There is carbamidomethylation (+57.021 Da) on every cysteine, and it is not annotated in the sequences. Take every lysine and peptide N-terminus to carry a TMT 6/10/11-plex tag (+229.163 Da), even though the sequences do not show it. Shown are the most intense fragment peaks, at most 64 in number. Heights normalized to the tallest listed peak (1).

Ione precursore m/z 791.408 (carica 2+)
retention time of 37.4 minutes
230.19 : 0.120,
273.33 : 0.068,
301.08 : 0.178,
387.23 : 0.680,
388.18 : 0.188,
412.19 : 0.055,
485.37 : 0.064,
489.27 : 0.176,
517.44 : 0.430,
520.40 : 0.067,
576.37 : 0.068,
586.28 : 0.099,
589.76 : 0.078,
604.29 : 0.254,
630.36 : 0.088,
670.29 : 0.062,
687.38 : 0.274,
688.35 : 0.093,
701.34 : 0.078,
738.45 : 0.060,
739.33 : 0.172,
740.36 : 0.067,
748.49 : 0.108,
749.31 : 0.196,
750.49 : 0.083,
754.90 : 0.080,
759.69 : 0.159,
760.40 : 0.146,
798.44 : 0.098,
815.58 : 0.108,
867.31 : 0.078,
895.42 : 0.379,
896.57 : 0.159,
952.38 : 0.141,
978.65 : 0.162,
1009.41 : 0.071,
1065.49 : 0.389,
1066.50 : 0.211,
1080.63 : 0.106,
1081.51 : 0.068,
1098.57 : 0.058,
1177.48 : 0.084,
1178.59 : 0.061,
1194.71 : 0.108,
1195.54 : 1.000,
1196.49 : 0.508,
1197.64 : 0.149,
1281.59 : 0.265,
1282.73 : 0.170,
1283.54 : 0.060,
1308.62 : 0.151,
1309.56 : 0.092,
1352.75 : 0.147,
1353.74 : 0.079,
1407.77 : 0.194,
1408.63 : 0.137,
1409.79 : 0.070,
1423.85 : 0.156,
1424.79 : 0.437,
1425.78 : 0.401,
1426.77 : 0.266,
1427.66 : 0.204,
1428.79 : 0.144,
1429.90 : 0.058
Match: ASESYQGGADIVR (99%)
Modifications: only the fixed ones
Chemical formula: C64[13C]4H109N18[15N]O24
Theoretical neutral mass: 1580.7997 Da
Matched intensity: 66%
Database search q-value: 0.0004
Protein's organism: Pelagomonas calceolata
Annotation: 273.33 [a1], 301.08 [b1], 387.23 [y3], 388.18 [b2], 485.37 [y4-NH3], 489.27 [a3], 517.44 [b3], 576.37 [a4], 586.28 [b4-H2O], 604.29 [b4], 630.36 [y6], 670.29 [y7-NH3], 687.38 [y7], 688.35 [y7 isotope], 739.33 [a5], 749.31 [b5-H2O], 750.49 [b5-H2O isotope], 798.44 [y8-NH3], 895.42 [b6], 896.57 [b6 isotope], 952.38 [b7], 1009.41 [b8], 1065.49 [y10], 1066.50 [y10 isotope], 1080.63 [b9], 1081.51 [b9 isotope], 1177.48 [b10-H2O], 1195.54 [b10], 1196.49 [b10 isotope], 1281.59 [y12], 1282.73 [y12 isotope], 1308.62 [b11], 1309.56 [b11 isotope], 1407.77 [b12], 1408.63 [b12 isotope]

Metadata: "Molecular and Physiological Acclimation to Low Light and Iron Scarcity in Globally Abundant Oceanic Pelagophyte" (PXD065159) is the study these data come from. The material is from Pelagomonas calceolata. Experimental condition: strain: CCMP1756; material: cells; medium: Aquil synthetic seawater; mixed conditions: iron replete, deplete and resupply at high and low light, day and night, plus pooled reference; fraction: 9. Enzyme used for proteolysis: trypsin. Acquisition: CID on LTQ Orbitrap Velos. The fragment scans are low resolution (about ±0.5 m/z).